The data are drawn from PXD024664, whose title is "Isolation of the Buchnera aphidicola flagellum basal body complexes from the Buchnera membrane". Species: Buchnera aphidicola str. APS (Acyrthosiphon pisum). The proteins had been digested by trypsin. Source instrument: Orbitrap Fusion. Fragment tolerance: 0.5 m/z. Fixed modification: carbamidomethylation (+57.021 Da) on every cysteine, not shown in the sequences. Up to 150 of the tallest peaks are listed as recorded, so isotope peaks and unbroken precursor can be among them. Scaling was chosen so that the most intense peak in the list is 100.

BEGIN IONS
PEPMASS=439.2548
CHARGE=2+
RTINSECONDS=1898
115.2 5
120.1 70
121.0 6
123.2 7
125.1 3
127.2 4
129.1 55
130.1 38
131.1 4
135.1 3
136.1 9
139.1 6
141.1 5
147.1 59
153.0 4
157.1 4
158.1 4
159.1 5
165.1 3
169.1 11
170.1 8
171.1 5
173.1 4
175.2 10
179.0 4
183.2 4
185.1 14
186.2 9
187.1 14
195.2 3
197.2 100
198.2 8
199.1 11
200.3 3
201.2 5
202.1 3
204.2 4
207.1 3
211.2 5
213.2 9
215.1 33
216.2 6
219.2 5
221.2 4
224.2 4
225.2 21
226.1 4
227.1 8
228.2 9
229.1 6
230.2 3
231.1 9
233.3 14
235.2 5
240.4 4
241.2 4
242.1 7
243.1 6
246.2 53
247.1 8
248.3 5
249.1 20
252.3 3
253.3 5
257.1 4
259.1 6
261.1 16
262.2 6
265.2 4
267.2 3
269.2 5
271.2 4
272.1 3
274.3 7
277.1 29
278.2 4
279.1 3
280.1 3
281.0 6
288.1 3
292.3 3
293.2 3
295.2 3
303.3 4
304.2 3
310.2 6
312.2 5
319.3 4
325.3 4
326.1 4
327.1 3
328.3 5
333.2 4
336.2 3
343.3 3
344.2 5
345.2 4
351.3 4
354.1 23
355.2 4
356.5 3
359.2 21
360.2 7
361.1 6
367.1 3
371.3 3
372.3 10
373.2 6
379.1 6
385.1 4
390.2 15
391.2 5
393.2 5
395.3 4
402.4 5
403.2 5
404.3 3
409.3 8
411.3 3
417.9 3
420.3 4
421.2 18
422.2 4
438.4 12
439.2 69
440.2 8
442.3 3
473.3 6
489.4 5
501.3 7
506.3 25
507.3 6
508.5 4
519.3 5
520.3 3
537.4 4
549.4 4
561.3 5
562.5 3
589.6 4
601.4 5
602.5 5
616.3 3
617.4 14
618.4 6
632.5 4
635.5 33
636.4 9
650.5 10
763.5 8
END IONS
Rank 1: EIEFIVK
Chance of being right: 0.99
Modified residues: none
Elemental formula: C42H68N8O12
Intensity explained: 32%
Cleavages seen: 5 of 6
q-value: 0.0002
Observed mass: 876.495 Da
Residues whose order the peaks leave open: E1-I2
Peak labels: 120.1 = imm(F), 147.1 = y1, 129.1 = y1-H2O, 246.2 = y2, 635.5 = y5, 215.1 = a2, 506.3 = y4, 354.1 = b3-H2O, 225.2 = b2-H2O, 359.2 = y3, 617.4 = y5-H2O, 372.3 = b3, 228.2 = y2-H2O, 636.4 = y5 13C, 360.2 = y3 13C, 507.3 = y4 13C, 519.3 = b4, 355.2 = b3-H2O 13C